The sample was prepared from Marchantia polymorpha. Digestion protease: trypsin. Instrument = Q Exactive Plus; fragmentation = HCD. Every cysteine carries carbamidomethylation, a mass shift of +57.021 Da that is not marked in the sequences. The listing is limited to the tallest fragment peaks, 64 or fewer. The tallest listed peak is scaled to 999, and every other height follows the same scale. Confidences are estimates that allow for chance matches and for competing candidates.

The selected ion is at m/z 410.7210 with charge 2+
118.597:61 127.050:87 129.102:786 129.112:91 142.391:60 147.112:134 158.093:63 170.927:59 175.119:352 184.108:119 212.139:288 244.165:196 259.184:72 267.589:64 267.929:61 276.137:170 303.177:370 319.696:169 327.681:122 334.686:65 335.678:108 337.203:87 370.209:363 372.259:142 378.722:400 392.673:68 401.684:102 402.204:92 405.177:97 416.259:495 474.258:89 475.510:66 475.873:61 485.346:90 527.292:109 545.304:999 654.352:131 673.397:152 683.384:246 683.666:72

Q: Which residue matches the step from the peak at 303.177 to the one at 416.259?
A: It works out to 113.082, which fits leucine or isoleucine (L/I) (residue mass 113.084).

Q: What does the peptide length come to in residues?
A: The peptide is 7 residues long.

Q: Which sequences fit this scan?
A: M[+15.9949]KELGAR
Certainty: 99%

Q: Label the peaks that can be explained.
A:
175.12: y1
303.18: y3
416.26: y4
545.30: y5
673.40: y6
337.20: y6(2+)
276.14: b2
405.18: b3
158.09: y1-NH3
527.29: y5-H2O
212.14: b2-CH4SO
378.72: p-CH4SO(2+)
402.20: p-NH3(2+)
129.11: imm R